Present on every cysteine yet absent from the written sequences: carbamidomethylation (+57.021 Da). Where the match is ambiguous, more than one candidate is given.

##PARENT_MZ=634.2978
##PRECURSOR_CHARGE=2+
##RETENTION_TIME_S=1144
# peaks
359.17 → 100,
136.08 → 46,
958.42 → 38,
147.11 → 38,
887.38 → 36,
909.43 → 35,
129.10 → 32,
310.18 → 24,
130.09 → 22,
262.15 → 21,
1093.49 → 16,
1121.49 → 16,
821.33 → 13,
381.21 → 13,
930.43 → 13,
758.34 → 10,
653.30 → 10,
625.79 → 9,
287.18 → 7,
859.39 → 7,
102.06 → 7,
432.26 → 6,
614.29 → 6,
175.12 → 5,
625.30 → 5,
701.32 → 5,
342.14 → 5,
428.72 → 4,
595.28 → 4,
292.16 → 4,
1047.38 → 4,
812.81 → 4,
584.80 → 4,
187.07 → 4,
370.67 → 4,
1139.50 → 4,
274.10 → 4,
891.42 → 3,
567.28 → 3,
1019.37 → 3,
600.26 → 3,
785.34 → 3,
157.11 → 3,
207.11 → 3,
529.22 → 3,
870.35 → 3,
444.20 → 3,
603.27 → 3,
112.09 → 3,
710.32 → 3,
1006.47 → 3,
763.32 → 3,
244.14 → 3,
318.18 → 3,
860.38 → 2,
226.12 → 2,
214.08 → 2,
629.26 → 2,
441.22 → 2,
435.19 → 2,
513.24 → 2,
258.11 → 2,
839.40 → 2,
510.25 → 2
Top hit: RSDPGTSGEAYK, 0.99
Mods: none
Elemental formula: C52H82N16O21
Calculated mass: 1266.5840 Da
Mass error: -2.4 ppm
Bond coverage: 9 of 11
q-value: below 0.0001
Protein match: Presenilin-associated rhomboid-like protein, mitochondrial (PARL, Q9H300)
Species: Homo sapiens
Precursor neutral mass: 1266.581 Da
Assignments: imm E 102.06, imm R-NH3 112.09, y1-H2O 129.10, y1-NH3 130.09, imm Y 136.08, y1 147.11, internal GE 187.07, b2 244.14, internal GEA 258.11, internal SGE 274.10, y2-H2O 292.16, y2 310.18, b3-NH3 342.14, b3 359.17, b8-H2O(2+) 370.67, y3 381.21, b9-H2O(2+) 435.19, b9(2+) 444.20, y4 510.25, b5 513.24, internal PGTSGE 529.22, y5 567.28, b6 614.29, precursor-H2O(2+) 625.30, precursor-NH3(2+) 625.79, b7 701.32, b8 758.34, a9 859.39, b9-NH3 870.35, b9 887.38, y9-H2O 891.42, y9 909.43, a10 930.43, b10 958.42, a11 1093.49, b11 1121.49

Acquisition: The material is from Homo sapiens. The sample: strain: VCaP; material: prostate cancer cell line. Proteins were proteolysed with trypsin. Setup: Q Exactive Plus, HCD.